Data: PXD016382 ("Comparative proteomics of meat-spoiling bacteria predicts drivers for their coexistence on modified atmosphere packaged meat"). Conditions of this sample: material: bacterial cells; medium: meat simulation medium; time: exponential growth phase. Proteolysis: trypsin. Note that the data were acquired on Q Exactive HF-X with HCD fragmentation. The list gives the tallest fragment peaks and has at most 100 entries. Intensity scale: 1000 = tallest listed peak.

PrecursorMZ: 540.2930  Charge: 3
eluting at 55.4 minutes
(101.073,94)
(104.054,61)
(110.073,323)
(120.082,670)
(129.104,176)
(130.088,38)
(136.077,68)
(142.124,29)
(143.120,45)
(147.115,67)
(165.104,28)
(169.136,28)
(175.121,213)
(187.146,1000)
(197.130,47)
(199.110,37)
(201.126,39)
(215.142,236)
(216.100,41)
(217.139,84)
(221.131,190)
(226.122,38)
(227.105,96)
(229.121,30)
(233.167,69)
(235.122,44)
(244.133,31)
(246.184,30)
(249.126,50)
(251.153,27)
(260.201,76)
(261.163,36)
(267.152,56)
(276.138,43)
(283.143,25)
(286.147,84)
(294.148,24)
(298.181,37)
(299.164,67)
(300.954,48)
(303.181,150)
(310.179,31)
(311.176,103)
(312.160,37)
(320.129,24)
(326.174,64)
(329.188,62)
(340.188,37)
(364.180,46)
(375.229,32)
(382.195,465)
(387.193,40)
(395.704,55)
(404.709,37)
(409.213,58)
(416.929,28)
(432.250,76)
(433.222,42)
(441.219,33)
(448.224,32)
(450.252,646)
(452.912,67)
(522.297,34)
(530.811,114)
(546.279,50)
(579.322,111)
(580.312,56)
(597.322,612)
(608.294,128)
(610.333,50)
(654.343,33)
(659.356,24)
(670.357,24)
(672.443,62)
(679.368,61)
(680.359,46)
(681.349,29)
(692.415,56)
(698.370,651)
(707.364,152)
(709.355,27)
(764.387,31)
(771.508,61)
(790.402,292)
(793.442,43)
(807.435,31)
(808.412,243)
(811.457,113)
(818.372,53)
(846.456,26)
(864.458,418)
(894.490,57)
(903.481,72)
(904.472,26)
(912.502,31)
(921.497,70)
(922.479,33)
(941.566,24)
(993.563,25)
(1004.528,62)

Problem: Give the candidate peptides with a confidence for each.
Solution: MLHPEVTLTFFQR
Match confidence: 0.99

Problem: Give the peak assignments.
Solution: 187.146: TL-CO internal, 120.082: imm F, 698.370: y5, 450.252: y3, 597.322: y4, 382.195: b3, 110.073: imm H, 790.402: b7-H2O, 808.412: b7, 215.142: TL internal, 175.121: y1, 221.131: TF-CO internal, 707.364: b6, 303.181: y2, 608.294: b5, 811.457: y6, 227.105: PE internal, 101.073: imm Q, 217.139: a2, 903.481: b8-H2O, 921.497: b8, 299.164: y4^2, 326.174: PEV internal, 1004.528: b9-H2O, 679.368: a6, 104.054: imm M, 894.490: y7-H2O, 395.704: b7-H2O^2, 249.126: TF internal, 610.333: y10-H2O^2, 197.130: TL-H2O internal, 680.359: y5-H2O, 235.122: HP internal, 793.442: y6-H2O, 276.138: FQ internal, 433.222: y3-NH3, 201.126: VT internal, 199.110: PE-CO internal, 404.709: b7^2, 912.502: y7, 229.121: EV internal, 681.349: y5-NH3, 251.153: LH internal, 993.563: y8-H2O

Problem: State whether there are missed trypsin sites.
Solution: Missed sites: 0.